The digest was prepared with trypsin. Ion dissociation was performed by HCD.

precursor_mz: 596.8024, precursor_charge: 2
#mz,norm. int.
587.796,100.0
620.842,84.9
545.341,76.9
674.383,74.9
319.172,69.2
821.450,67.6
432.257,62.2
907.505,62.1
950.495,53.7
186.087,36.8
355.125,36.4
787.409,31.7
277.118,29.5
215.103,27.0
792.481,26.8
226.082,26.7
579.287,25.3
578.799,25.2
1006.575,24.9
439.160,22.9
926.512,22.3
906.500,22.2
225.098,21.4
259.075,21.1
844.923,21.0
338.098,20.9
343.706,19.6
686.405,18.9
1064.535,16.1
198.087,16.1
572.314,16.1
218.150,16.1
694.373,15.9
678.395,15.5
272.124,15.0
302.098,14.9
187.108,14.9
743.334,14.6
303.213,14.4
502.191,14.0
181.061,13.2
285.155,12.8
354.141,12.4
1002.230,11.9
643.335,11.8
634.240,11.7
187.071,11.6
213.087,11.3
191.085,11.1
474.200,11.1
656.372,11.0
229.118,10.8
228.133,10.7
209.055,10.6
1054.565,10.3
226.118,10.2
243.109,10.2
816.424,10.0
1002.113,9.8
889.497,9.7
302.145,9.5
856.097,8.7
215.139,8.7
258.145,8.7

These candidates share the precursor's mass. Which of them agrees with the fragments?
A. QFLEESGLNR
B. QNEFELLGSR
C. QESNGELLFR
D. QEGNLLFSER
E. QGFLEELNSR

Best fit: B

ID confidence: high, 99%
Peak assignments: {"225.098": "b2-H2O", "226.082": "b2-NH3", "243.109": "b2", "258.145": "internal LGS", "277.118": "internal EF", "302.145": "y3-NH3", "319.172": "y3", "354.141": "b3-H2O", "355.125": "b3-NH3", "432.257": "y4", "502.191": "b4-NH3", "545.341": "y5", "587.796": "prec-H2O^2", "656.372": "y6-H2O", "674.383": "y6", "743.334": "b6-H2O", "821.450": "y7", "950.495": "y8", "1064.535": "y9"}